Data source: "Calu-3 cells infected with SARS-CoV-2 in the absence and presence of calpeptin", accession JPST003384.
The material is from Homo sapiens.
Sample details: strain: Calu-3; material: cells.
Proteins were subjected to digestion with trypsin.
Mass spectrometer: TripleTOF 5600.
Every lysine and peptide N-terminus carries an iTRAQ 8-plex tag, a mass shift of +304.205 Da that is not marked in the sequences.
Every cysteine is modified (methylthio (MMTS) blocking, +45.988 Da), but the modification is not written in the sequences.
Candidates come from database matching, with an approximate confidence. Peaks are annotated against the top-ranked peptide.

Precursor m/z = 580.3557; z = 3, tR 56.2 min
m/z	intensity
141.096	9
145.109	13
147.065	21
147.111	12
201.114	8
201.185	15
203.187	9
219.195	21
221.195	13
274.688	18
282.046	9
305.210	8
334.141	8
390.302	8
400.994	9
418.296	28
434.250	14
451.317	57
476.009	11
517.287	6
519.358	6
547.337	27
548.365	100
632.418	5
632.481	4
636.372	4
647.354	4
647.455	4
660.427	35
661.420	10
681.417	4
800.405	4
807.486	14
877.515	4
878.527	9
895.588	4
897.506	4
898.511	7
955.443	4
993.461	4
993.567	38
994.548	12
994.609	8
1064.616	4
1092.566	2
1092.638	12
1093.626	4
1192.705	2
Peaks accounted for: 451.317 y1; 548.365 y2; 274.688 y2 2+; 1192.705 y8; 418.296 b1; 547.337 b2; 660.427 b3; 807.486 b4; 878.527 b5; 993.567 b6; 1092.638 b7; 390.302 a1; 632.418 a3; 334.141 internal FAD; 305.210 cleaved tag
Sequences that fit:
1. IELFADVVPK | confident, 99%
PTMs: only the fixed ones; Protein match: Peptidyl-prolyl cis-trans isomerase H (PPIH, O43447); Residues: 29-38; Precursor neutral mass: 1738.045 Da; Residues whose order the peaks leave open: none